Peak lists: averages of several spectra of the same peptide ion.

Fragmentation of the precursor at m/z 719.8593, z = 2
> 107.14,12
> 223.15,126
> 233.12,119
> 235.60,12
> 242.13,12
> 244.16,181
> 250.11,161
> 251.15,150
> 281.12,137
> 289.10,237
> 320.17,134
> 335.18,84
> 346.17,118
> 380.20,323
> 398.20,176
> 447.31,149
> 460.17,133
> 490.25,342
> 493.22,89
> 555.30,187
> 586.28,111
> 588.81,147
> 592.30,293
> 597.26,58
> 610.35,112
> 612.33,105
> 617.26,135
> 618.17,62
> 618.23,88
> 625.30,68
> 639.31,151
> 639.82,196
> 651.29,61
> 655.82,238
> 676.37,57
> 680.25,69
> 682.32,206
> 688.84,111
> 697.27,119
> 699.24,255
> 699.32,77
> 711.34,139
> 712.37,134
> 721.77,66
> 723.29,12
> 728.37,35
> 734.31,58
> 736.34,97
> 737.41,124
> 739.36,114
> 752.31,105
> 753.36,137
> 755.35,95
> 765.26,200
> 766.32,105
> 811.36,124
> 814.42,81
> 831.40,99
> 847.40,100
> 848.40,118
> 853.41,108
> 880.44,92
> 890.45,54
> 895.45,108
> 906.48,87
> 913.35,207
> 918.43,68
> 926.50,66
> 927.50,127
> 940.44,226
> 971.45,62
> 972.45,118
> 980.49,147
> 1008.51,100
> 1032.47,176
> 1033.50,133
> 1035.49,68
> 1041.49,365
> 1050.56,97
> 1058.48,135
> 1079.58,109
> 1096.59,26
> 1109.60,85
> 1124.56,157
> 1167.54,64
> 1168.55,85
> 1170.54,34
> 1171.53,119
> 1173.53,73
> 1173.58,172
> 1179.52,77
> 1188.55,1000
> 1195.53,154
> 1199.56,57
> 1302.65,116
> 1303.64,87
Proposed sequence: HIFTSNFANYPK [very strong, 99%]
Modified residues: none | Explained intensity: 35% | Bonds covered: 9 of 11 | Order not fixed by the main ion series: H1-I2, P11-K12
Interpreted peaks:
* 1188.55 = y10
* 1041.49 = y9
* 380.20 = b3-H2O
* 592.30 = y5
* 940.44 = y8
* 682.32 = b6-H2O
* 244.16 = y2
* 398.20 = b3
* 1032.47 = b9
* 1195.53 = b10
* 251.15 = b2
* 711.34 = precursor-NH3^2
* 223.15 = a2
* 1171.53 = y10-NH3
* 739.36 = y6
* 586.28 = b5
* 853.41 = y7
* 847.40 = b7
* 1168.55 = a10+i
* 918.43 = b8
* 1167.54 = a10
* 890.45 = a8
* 1170.54 = y10-H2O

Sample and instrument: Species sampled: Zea mays. Frag. method: CID.